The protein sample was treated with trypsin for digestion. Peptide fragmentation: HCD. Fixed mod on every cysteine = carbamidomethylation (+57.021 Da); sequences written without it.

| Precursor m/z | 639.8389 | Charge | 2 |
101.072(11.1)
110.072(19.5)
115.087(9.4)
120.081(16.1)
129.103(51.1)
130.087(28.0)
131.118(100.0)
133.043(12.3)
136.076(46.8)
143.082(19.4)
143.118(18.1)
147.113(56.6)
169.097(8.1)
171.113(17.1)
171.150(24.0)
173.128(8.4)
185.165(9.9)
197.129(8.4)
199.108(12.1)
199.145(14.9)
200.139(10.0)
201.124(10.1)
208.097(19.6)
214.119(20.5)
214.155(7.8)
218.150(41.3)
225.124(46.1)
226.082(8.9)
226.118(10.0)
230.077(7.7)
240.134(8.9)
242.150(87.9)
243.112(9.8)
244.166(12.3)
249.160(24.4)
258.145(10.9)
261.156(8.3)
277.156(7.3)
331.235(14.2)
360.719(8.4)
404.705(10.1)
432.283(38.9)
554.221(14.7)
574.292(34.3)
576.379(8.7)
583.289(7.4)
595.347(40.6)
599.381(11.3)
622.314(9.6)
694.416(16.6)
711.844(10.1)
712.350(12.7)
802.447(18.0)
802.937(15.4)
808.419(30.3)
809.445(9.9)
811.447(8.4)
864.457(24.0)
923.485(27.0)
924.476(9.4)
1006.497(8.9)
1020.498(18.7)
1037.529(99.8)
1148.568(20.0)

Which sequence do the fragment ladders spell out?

From precursor m/z 639.8389 and charge 2+, the neutral mass comes to 1277.663 Da.

y-ion series, C-terminus onward, starting at 19.018 (water plus a proton):
y1 147.113: +128.095 = K
y2 218.150: +71.037 = A
y3 331.235: +113.085 = L/I
y4 432.283: +101.048 = T
y5 595.347: +163.064 = Y
y6 694.416: +99.069 = V
y7 809.445: +115.029 = a gap consistent with D
y8 923.485: +114.040 = N
y9 1037.529: +114.044 = N
From the end of the y ladder to the whole peptide (MH+): 241.14 = tentatively L/I + Q, order unknown

Sequence with mass gaps: <241.14>NN<115.029>VYTLAK. L is written for L/I.

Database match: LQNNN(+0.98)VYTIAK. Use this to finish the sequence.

The gap of 241.14 is LQ, calculated 241.143.
The gap of 115.029 is N(+0.98), calculated 115.027.
Whole peptide: calculated 1277.662 Da, measured 1277.663.

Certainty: 0.95
Alternative assignments: LQNN(+0.98)NVYTIAK 0.05
What each peak is for the leading candidate: 1037.529: y9, 242.150: b2, 147.113: y1, 129.103: y1-18, 136.076: Imm-Y, 225.124: b2-17, 218.150: y2, 595.347: y5, 432.283: y4, 574.292: y10-18^2+, 130.087: y1-17, 923.485: y8, 1148.568: y10-17, 1020.498: y9-17, 694.416: y6, 331.235: y3, 101.072: Imm-Q, 201.124: y2-17, 200.139: y2-18, 809.445: y7, 243.112: int QN, 214.155: a2, 230.077: int NN(+0.98)